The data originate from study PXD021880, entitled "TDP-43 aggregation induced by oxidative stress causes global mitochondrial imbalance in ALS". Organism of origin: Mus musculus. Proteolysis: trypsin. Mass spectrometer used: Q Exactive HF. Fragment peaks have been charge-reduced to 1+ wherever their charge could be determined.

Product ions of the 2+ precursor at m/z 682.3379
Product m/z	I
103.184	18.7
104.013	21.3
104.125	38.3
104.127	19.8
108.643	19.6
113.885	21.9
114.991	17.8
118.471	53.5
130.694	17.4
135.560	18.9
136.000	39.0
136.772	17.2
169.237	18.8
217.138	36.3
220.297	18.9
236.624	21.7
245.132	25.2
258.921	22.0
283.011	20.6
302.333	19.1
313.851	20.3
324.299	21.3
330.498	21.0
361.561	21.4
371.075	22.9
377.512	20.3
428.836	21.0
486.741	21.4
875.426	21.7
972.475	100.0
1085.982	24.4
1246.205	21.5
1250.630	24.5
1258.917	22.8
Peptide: MLFPTSAQESPR, probable
Chemical formula: C59H94N16O19S
Error: +0.8 ppm
Intensity explained: 23%
Measured neutral mass: 1362.661 Da
Residues whose order the peaks leave open: M1-L2, T5-R12
Marked peaks:
| m/z | ion |
|---|---|
| 972.475 | y9 |
| 217.138 | a2 |
| 245.132 | b2 |
| 875.426 | y8 |
| 486.741 | y9++ |